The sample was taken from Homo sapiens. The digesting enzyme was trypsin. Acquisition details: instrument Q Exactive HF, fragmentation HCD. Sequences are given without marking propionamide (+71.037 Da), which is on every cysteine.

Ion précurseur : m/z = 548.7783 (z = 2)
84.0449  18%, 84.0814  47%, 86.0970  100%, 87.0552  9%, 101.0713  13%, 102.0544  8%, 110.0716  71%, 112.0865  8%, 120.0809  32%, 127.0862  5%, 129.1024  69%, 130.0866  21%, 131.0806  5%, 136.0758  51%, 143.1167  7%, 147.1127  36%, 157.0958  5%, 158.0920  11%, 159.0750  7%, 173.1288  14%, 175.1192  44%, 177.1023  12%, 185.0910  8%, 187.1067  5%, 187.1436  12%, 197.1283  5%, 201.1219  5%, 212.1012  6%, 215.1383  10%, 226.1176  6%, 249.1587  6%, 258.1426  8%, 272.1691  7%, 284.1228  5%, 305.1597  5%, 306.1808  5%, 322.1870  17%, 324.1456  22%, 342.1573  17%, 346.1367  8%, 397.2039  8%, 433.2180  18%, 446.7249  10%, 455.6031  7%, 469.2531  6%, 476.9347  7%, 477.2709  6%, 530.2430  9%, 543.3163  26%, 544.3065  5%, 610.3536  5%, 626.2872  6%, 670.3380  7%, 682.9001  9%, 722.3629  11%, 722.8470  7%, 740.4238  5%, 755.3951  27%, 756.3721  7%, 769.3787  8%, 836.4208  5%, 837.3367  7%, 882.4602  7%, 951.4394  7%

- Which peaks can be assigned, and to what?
  y1 = 147.1127, y5 = 543.3163, y7 = 755.3951, y8^2 = 446.7249, b3 = 342.1573, b8 = 837.3367, y1-H2O = 129.1024, y1-NH3 = 130.0866, b3-H2O = 324.1456, a2 = 177.1023, int. PDA = 284.1228, imm. K-NH3 = 84.0814, imm. L/I = 86.0970, imm. H = 110.0716, imm. F = 120.0809

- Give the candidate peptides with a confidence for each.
  1. GFHPDPDALK (99%)

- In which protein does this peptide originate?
  Protein LIAT1 (LIAT1, Q6ZQX7), residues 214 to 223.

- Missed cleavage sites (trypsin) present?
  Missed cleavages: none.